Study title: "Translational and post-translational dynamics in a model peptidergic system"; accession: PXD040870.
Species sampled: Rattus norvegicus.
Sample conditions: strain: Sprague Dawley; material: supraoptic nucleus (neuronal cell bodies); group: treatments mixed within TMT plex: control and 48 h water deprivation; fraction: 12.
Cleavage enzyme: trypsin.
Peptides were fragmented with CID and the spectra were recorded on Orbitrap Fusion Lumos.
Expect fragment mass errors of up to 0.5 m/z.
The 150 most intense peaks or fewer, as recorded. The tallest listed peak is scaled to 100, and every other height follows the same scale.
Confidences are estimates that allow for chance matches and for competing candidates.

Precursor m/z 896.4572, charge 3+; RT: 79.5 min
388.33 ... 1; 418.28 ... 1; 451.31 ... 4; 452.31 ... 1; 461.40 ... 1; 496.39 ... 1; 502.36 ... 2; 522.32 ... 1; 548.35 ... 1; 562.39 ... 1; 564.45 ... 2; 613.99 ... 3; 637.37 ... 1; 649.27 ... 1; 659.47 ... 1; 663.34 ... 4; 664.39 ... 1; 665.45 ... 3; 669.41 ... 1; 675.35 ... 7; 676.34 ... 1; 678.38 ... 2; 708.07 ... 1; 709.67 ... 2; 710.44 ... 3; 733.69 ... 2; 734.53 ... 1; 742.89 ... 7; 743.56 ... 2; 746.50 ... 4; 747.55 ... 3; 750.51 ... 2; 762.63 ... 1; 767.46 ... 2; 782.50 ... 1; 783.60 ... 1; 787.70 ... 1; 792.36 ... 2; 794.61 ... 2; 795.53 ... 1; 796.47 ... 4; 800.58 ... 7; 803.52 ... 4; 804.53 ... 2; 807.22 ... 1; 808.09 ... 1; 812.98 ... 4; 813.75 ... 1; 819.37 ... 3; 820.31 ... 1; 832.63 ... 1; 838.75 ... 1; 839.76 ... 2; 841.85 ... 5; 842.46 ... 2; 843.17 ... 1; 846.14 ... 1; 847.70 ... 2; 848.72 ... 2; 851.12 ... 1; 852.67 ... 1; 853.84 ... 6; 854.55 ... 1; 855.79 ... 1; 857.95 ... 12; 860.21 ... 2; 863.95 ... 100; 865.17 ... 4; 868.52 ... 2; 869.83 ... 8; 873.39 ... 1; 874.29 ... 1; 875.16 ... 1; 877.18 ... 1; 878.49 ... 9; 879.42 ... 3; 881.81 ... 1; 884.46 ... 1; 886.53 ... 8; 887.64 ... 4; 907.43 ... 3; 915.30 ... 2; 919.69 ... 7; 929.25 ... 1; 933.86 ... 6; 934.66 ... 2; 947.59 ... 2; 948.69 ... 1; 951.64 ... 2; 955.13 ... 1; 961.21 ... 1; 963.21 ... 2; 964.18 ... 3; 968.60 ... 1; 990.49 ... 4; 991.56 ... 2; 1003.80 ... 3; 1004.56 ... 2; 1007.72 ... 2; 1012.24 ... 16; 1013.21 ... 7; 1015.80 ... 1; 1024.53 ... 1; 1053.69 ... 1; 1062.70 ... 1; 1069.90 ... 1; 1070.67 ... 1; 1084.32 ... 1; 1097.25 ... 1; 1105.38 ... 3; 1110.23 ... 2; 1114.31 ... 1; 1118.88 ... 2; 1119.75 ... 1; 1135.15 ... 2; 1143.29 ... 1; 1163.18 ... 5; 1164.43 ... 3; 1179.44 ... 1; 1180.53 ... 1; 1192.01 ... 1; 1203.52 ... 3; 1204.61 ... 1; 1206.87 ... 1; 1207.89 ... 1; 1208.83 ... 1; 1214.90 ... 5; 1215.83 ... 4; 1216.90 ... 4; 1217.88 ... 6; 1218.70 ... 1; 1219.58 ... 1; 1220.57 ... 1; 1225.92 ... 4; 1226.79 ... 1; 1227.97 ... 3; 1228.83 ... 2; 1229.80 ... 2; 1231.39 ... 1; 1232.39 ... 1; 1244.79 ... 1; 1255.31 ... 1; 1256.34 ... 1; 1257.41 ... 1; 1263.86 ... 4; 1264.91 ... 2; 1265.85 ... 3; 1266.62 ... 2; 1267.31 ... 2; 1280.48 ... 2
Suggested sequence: [+304.2071]-GVSDEDT[+79.9663]DEEK[+304.2071]ETLK[+304.2071]
How sure: confident, 98%
Elemental formula: C92[13C]21H187N20[15N]6O45P | Calculated monoisotopic mass: 2686.3408 Da | Intensity explained: 33% | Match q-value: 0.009 | Protein match: RAB GTPase activating protein 1 (Rabgap1, D3ZX42) | Protein's organism: Rattus norvegicus | Neutral mass: 2686.350 Da
Identified fragments:
- p-98^3, 863.95
- b12^2, 1012.24
- y8^2, 800.58
- b4, 663.34
- b7-98, 990.49
- y1, 451.31
- b6, 907.43
- y3, 665.45
- y11-98^2, 964.18
- b8, 1203.52
- y4, 794.61
- b7-98 M+1, 991.56
- b4 M+1, 664.39
- y4 M+1, 795.53
- b8 M+1, 1204.61
- y1 M+1, 452.31